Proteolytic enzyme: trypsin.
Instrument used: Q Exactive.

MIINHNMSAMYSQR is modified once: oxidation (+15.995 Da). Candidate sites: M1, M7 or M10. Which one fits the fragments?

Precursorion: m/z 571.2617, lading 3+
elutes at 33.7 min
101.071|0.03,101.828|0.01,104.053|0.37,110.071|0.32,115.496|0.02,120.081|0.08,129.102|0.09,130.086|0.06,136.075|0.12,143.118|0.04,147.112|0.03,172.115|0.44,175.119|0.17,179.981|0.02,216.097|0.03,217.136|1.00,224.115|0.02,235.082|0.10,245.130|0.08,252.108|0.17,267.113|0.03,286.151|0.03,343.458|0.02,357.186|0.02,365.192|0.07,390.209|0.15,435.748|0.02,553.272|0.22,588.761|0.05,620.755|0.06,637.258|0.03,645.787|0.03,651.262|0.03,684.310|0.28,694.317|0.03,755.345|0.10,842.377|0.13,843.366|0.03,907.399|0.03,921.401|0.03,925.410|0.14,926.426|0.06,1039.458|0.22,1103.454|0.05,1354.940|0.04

The modification is located at M7, i.e. MIINHNM[Oxidation]SAMYSQR. Supporting ion data: y5 at 684.310, y6 at 755.345 and y7 at 842.377. Fit: M7, not M10. A fit to b2 at 245.130, y10++ at 620.755 and y9 at 1103.454 is obtained with M7 and not with M1.

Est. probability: 99%
Fragment assignments: a2 217.136; Imm-M 104.053; Imm-H 110.071; y5 684.310; y4 553.272; y9-CH4SO 1039.458; internal-NH 252.108; y1 175.119; y3 390.209; y8-CH4SO 925.410; y7 842.377; Imm-Y 136.075; y6 755.345; b2 245.130; internal-INH 365.192; y10++ 620.755; y9 1103.454; y10-CH4SO++ 588.761; Imm-Q 101.071; y2-NH3 286.151; internal-SQ 216.097; internal-NH-CO 224.115